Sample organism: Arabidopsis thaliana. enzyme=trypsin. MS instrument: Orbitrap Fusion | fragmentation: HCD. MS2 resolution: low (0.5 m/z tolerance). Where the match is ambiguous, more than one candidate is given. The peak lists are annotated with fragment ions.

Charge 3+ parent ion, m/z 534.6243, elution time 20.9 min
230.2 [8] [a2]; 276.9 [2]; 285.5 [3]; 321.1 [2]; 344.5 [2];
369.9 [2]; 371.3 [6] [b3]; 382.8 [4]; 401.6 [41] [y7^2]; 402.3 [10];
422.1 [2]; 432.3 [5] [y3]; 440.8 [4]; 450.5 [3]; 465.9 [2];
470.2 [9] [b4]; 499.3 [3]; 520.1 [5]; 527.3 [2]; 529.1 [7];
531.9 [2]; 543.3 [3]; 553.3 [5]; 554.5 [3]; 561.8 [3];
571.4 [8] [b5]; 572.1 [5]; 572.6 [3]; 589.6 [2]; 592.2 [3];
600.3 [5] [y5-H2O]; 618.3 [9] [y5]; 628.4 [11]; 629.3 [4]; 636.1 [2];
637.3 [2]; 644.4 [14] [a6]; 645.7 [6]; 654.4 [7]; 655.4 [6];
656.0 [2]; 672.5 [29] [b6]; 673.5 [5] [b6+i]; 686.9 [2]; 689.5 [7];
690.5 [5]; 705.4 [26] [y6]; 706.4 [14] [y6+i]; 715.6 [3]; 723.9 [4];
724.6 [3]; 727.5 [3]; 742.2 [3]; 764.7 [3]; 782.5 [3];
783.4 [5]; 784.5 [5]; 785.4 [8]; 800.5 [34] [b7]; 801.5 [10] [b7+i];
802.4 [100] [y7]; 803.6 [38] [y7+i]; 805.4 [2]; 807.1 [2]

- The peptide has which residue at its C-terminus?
  Arginine (R).

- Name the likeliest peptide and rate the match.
  RTIVTTKPSGEQER
Assignment confidence: near certain
Other candidates: n/a

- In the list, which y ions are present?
  y3, y5, y6 and y7.